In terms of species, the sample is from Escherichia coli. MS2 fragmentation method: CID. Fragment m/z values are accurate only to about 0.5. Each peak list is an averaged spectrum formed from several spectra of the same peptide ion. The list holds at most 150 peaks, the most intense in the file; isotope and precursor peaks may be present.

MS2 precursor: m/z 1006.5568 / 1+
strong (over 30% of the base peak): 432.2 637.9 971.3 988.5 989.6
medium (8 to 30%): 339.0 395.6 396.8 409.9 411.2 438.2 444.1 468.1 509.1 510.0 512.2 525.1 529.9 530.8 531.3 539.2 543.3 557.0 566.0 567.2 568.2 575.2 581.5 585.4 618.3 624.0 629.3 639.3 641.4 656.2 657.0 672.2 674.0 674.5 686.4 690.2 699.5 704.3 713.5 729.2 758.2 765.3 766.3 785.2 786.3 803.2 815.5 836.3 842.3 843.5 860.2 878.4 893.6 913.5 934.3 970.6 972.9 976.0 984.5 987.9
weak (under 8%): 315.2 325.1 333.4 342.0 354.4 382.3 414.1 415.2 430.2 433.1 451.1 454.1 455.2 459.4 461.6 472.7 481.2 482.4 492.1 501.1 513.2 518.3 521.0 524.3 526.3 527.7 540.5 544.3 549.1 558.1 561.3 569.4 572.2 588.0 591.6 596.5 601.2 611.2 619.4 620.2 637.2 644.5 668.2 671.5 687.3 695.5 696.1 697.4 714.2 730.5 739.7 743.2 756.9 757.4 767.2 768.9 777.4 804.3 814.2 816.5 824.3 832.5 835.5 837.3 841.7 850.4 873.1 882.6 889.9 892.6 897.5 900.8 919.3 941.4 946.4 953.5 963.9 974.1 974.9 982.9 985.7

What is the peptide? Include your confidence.
#1 LGAFSVVEGK [confident]

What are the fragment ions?
432.2 y4, 433.1 y4 isotope, 531.3 y5, 575.2 b6, 618.3 y6, 619.4 y6 isotope, 765.3 y7, 836.3 y8, 837.3 y8 isotope, 842.3 b9-H2O, 988.5 parent-H2O

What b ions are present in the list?
b6.